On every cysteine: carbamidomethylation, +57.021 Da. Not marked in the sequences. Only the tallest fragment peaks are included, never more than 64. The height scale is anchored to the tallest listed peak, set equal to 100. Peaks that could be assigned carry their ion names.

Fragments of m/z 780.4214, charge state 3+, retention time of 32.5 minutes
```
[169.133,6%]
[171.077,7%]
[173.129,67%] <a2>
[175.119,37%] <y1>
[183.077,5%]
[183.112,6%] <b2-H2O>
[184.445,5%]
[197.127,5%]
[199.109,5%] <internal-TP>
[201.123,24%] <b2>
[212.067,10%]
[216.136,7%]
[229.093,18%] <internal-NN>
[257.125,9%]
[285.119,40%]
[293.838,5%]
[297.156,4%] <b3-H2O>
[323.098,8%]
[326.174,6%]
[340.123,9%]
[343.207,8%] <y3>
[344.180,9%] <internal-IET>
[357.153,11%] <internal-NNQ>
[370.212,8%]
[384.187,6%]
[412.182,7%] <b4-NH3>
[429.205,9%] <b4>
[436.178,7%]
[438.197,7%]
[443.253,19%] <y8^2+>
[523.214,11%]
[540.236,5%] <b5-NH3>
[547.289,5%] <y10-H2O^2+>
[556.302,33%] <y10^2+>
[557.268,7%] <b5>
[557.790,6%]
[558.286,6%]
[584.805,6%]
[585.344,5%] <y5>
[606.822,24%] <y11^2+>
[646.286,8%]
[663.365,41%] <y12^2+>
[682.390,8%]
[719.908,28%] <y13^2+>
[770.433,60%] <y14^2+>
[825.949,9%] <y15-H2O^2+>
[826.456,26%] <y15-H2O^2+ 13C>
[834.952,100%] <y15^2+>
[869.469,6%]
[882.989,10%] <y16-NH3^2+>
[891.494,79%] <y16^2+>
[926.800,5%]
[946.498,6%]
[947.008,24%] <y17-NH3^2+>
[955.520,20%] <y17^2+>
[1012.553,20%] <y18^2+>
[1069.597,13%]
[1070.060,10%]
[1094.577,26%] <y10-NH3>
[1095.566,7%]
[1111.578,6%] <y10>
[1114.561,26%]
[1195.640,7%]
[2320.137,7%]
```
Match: SLNNQIETLLTPEGSRKNPAR picked at isotope +1
Match probability: 90%
Lower-ranked matches: none
Elemental formula: C98H168N32O34
Calculated mass: 2337.2401 Da
Explained intensity: 73%
Backbone bonds with an ion: 14 of 20
Protein match: Collagen alpha-2(I) chain (COL1A2, P08123)
Position in protein: 1141-1161
Order not fixed by the main ion series: S1-L2, P12-E13, G14-R16, K17-N18, P19-A20

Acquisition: The specimen is from Homo sapiens. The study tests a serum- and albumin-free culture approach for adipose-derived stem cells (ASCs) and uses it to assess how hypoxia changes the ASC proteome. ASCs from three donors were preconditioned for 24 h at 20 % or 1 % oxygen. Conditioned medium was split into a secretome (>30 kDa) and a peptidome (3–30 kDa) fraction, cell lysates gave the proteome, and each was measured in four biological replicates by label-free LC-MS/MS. The sample: strain: primary adipose-derived stem cells; medium: StemPro E8 serum- and albumin-free medium; time: 24 h preconditioning; method: nanoUPLC C18 reversed phase, Q Exactive Plus, positive mode, label-free. Proteolysis: trypsin. The technique used to fragment the peptides was HCD.